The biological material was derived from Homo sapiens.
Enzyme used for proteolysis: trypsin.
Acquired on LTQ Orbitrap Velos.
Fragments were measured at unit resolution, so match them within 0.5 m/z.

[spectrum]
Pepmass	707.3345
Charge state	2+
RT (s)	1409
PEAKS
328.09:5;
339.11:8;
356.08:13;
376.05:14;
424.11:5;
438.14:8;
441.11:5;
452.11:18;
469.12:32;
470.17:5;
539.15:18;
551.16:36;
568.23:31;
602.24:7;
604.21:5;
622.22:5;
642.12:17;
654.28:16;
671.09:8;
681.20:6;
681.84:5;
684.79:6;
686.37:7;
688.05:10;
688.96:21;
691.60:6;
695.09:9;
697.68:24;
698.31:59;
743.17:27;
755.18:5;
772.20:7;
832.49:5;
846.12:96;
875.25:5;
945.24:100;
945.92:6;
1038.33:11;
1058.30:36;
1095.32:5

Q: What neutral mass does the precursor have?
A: Neutral mass: 1412.654 Da; formula: (m/z − 1.00728) × 2.

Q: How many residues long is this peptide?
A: It has 14 residues.

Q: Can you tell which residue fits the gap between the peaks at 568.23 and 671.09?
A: A difference of 102.86 is observed; it matches cysteine (C), residue mass 103.01.

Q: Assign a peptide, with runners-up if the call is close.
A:
- LGNALVCTCYGGSR [confident]

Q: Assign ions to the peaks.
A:
* 328.09 = a4
* 339.11 = b4-NH3
* 356.08 = b4
* 376.05 = y4
* 441.11 = a5
* 452.11 = b5-NH3
* 469.12 = b5
* 470.17 = b5 13C
* 539.15 = y5
* 551.16 = b6-NH3
* 568.23 = b6
* 622.22 = y12++
* 642.12 = y6
* 654.28 = b7-NH3
* 671.09 = b7
* 698.31 = parent-H2O++
* 743.17 = y7
* 755.18 = b8-NH3
* 772.20 = b8
* 846.12 = y8
* 875.25 = b9
* 945.24 = y9
* 1038.33 = b10
* 1058.30 = y10
* 1095.32 = b11

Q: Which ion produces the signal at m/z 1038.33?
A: m/z 1038.33 is due to b10, that is, the first 10 residues (LGNALVCTCY), charge 1+.

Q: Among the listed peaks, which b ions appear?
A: b4, b5, b6, b7, b8, b9, b10 and b11.

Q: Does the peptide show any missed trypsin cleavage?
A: None were missed.

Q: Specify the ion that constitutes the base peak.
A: The peak at m/z 945.24 comes from y9, that is, the last 9 residues (VCTCYGGSR), charge 1+.